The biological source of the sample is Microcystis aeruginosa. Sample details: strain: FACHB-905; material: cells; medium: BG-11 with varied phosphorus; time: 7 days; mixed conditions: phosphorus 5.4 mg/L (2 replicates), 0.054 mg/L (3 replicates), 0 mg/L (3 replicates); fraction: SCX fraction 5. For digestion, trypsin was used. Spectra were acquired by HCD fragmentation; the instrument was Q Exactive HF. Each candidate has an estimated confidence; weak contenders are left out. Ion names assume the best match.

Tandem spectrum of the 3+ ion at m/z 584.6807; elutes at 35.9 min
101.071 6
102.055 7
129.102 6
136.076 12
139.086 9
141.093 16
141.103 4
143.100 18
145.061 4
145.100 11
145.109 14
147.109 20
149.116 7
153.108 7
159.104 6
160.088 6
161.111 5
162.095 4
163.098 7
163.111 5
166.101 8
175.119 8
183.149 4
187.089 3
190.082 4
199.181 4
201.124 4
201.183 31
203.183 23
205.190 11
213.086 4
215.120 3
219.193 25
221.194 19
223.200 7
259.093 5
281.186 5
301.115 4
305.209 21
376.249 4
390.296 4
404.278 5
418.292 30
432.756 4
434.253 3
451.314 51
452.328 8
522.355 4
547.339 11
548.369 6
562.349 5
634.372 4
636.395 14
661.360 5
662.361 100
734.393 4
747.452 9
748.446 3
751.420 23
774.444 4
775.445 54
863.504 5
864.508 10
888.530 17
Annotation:
101.071	imm. Q
102.055	imm. E
301.115	int. N(deam)GQ
305.209	cleaved tag
390.296	a1
418.292	b1
432.756	y5 2+
451.314	y1
547.339	b2
562.349	y2-NH3
634.372	a3
636.395	y3
662.361	b3
734.393	y4-NH3
747.452	a4
751.420	y4
775.445	b4
864.508	y5
888.530	b5
Candidates, best first: {"(itraq8)-LEN(deam)LIIN(deam)GQK(itraq8)": "99%"}
PTMs: an iTRAQ 8-plex tag on the N-terminus, deamidation on N3, deamidation on N7 and an iTRAQ 8-plex tag on K10 | Elemental formula: C64[13C]14H134N18[15N]2O24 | Theoretical neutral mass: 1751.0290 Da | Precursor error: -5.0 ppm | Intensity explained: 50% | Backbone bonds with an ion: 8 of 9 | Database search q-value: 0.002 | Source protein: Uncharacterized protein (MAE_61660, B0JKD4) | Residues: 12-21 | Protein's organism: Microcystis aeruginosa | Order not fixed by the main ion series: G8-Q9